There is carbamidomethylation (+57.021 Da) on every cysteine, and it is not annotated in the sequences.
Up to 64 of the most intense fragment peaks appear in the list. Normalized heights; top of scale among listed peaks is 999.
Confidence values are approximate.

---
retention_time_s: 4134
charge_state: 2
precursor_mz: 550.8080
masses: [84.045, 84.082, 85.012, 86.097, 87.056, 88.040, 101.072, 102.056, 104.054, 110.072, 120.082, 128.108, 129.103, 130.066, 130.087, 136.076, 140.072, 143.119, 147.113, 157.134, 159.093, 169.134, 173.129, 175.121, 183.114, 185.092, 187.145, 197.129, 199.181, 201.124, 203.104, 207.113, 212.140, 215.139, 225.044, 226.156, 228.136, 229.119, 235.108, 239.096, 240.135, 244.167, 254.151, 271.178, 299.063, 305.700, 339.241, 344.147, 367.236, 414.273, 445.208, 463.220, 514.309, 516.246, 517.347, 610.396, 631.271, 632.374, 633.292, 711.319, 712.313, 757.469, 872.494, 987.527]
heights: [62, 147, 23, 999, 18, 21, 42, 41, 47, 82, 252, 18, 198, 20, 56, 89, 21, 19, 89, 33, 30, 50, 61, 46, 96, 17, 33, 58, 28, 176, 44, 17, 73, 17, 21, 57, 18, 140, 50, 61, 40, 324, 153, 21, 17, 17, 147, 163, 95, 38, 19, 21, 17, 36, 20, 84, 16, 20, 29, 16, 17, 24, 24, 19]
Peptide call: LDDFPVGIPK (99%)
Modifications: none | Molecular formula: C52H81N11O15 | Matched intensity: 70% | Bonds covered: 7 of 9 | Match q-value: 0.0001 | Protein: Putative rieske (2Fe-2S) subunit of the bc1 complex (isp, Q1Q1H3) | Location: 53-62 | Protein's organism: Kuenenia stuttgartiensis | Precursor neutral mass: 1099.601 Da | Order not shown by the fragments: P5-V6, G7-I8
Interpreted peaks: imm K-NH3 (84.082); imm L/I (86.097); imm D (88.040); imm F (120.082); y1-H2O (129.103); y1-NH3 (130.087); y1 (147.113); int(PV-CO) (169.134); int(PV) (197.129); a2 (201.124); y2-H2O (226.156); b2 (229.119); y2 (244.167); int(PVG) (254.151); y6++ (305.700); y3-H2O (339.241); b3 (344.147); int(PVGI) (367.236); y4 (414.273); y6 (610.396); y7 (757.469); y8 (872.494); y9 (987.527)

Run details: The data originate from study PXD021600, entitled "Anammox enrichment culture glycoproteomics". Organisms in this study: Candidatus Kuenenia stuttgartensis and Candidatus Brocadia sapporoensis. Enzymatic digestion was performed using trypsin. Peptides were fragmented with HCD and the spectra were recorded on Q Exactive.